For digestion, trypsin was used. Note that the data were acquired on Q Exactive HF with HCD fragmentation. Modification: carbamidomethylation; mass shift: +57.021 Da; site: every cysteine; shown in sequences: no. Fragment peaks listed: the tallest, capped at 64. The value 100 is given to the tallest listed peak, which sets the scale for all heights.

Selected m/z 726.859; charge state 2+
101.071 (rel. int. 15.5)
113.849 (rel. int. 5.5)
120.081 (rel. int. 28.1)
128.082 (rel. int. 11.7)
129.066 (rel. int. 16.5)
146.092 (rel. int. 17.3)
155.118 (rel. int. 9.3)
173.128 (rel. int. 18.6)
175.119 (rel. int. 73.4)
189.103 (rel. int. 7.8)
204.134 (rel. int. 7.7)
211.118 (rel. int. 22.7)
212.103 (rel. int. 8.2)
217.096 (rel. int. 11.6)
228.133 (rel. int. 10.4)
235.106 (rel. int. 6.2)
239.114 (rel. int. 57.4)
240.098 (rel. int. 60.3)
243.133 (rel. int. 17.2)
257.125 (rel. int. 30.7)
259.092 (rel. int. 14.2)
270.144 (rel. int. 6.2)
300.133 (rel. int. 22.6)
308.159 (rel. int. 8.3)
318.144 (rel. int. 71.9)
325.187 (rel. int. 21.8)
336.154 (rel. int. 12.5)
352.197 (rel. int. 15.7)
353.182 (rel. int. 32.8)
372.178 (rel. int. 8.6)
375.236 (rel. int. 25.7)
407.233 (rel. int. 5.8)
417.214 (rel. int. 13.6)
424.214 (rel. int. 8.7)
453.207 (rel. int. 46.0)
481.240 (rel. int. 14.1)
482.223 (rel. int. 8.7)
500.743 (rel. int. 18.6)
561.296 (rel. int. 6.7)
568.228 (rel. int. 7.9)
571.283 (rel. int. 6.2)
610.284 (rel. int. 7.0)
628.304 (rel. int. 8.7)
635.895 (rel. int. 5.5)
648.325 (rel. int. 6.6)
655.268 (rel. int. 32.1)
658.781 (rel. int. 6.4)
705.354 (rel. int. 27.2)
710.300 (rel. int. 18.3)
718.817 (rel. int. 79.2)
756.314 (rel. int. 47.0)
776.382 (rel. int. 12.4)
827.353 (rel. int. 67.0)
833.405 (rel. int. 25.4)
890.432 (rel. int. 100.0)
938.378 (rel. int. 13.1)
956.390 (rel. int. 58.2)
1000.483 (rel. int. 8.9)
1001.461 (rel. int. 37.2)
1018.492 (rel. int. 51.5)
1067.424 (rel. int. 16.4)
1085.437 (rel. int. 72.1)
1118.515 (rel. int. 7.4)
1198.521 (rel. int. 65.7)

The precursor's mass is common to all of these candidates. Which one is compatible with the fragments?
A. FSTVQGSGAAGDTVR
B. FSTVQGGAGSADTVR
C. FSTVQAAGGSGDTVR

B - FSTVQGGAGSADTVR.

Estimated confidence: near certain, 99%
What each peak is: imm(Q) (101.07); imm(F) (120.08); y1 (175.12); b2-H2O (217.10); b2 (235.11); a3 (308.16); b3-H2O (318.14); b3 (336.15); y7++ (353.18); y3 (375.24); y9++ (417.21); y11-H2O++ (500.74); y5 (561.30); y6 (648.33); y7 (705.35); y8 (776.38); y9 (833.41); y10 (890.43); y11-H2O (1000.48); y11-NH3 (1001.46); y11 (1018.49)